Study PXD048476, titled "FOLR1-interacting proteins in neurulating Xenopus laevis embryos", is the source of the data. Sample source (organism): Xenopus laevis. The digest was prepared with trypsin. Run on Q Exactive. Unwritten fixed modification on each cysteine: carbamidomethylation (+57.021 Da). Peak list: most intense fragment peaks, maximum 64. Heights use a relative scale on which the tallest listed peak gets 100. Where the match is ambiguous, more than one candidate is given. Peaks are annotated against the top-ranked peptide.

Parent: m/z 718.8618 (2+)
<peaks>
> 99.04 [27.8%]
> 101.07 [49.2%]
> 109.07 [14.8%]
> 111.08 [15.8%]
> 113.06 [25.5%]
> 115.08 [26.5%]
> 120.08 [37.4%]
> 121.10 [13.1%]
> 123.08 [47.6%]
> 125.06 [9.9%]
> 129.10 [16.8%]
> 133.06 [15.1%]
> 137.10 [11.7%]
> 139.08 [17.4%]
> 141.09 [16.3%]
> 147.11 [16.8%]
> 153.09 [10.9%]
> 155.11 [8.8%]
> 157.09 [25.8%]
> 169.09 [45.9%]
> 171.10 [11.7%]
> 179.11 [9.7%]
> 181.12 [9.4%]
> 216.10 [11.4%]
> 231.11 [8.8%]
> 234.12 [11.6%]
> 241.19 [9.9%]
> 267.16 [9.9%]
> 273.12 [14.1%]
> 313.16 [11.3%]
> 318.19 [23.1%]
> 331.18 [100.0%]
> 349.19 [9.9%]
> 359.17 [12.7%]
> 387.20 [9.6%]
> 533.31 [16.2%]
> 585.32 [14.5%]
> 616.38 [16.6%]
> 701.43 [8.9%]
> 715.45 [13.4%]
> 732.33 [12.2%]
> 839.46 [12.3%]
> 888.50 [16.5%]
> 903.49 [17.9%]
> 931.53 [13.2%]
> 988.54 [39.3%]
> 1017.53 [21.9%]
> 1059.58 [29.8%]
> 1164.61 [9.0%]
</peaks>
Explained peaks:
* 147.11 = y1
* 349.19 = y2
* 533.31 = y4
* 888.50 = y7
* 1017.53 = y8
* 1164.61 = y9
* 273.12 = b3
* 129.10 = y1-H2O
* 331.18 = y2-H2O
* 120.08 = Imm-F
Peptide matches:
* ASNFENLQALW(ox)K	about even